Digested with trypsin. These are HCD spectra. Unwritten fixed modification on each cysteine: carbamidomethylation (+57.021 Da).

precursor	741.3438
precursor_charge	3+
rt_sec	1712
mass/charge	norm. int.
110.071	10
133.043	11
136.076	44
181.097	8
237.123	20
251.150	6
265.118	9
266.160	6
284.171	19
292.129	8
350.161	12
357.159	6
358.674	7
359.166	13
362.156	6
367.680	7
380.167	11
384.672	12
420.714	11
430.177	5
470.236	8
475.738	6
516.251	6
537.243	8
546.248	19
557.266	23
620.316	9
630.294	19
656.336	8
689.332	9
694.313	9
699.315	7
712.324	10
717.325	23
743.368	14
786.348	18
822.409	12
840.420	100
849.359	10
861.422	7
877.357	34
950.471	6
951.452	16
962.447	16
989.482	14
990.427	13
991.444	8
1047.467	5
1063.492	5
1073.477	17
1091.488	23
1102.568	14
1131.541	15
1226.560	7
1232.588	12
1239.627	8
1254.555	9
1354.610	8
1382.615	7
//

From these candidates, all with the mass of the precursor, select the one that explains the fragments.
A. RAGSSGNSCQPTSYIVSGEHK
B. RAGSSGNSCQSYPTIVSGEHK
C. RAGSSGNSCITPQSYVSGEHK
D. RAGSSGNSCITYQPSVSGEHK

RAGSSGNSCITYQPSVSGEHK, candidate D. The b and y ion matches total 9 for A, 9 for B, 14 for C and 18 for D.

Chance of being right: 99%
What each peak is:
110.07: imm. H
133.04: imm. C(cam)
136.08: imm. Y
237.12: internal TY-CO
265.12: internal TY
266.16: y2-H2O
284.17: y2
292.13: internal YQ
350.16: b8-H2O(2+)
359.17: b8(2+)
420.71: y8(2+)
430.18: b9-H2O(2+)
470.24: y4
475.74: y9-H2O(2+)
516.25: b6
537.24: b11-H2O(2+)
546.25: b11(2+)
557.27: y5
630.29: b7
656.34: y6
689.33: a8
699.32: b8-H2O
717.33: b8
743.37: y7
822.41: y8-H2O
840.42: y8
849.36: a9
877.36: b9
950.47: y9-H2O
951.45: y9-NH3
1063.49: a11
1073.48: b11-H2O
1091.49: b11
1131.54: y10
1226.56: a12
1232.59: y11
1254.56: b12
1354.61: a13
1382.62: b13